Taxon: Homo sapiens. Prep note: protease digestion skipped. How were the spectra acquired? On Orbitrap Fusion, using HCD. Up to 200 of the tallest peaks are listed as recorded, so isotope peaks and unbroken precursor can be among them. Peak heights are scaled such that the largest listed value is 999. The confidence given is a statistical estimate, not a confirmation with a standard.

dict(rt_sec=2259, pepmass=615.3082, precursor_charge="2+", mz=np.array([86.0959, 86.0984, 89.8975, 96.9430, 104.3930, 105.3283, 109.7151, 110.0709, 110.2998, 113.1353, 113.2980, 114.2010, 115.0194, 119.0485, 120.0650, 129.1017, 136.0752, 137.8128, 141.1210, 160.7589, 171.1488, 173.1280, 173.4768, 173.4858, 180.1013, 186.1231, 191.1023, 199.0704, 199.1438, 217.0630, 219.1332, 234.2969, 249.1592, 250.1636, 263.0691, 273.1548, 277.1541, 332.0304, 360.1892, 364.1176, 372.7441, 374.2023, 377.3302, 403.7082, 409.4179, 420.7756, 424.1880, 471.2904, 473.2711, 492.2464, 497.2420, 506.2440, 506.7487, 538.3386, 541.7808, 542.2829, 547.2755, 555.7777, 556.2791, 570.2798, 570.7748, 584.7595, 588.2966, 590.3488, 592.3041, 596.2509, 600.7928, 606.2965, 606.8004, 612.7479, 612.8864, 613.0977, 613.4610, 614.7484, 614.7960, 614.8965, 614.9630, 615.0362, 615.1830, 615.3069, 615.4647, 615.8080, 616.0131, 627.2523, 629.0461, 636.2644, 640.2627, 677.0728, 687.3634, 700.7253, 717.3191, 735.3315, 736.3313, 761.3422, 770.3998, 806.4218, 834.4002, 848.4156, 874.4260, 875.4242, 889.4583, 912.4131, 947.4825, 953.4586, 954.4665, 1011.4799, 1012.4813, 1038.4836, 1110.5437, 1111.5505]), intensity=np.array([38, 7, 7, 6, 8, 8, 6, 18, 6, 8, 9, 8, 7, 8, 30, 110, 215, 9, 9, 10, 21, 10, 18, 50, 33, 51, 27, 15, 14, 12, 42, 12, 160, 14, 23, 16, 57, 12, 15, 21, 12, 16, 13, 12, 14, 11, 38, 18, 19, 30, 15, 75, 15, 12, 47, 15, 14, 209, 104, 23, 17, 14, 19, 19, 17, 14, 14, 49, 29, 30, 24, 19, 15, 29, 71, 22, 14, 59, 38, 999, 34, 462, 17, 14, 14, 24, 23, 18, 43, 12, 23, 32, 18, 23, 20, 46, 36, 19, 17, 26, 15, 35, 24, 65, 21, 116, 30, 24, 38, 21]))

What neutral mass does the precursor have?
By the relation M = (m/z − 1.00728) × 2, M is 1228.602 Da.

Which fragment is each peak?
- precursor++, 615.31
- precursor++ iso1, 615.81
- Imm-Y, 136.08
- b10++, 555.78
- a2+, 249.16
- b9+, 1011.48
- b10++ iso1, 556.28
- b9++, 506.24
- y9+, 953.46
- b2+, 277.15
- GK internal, 186.12
- precursor-H2O++, 606.30
- y8+, 806.42
- y2+, 219.13
- Imm-L/I, 86.10
- b10+, 1110.54
- b3+, 424.19
- b8+, 912.41
- b9+ iso1, 1012.48
- y1+, 120.07
- precursor-H2O++ iso1, 606.80
- b9-CH4SO+, 947.48
- b5+, 640.26
- M(ox)D internal, 263.07
- M(ox)DT internal, 364.12
- y9+ iso1, 954.47
- VV-CO internal, 171.15
- b10+ iso1, 1111.55
- y6+, 590.35
- b8-CH4SO+, 848.42
- SGK internal, 273.15
- TSGK internal, 374.20
- b9++ iso1, 506.75
- b9-H2O++, 497.24
- y9-CH4SO+, 889.46
- b3-CH4SO+, 360.19
- a2+ iso1, 250.16
- VV internal, 199.14

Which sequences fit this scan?
YLM(ox)DTSGKVVT
Estimated confidence: very high
Also possible: -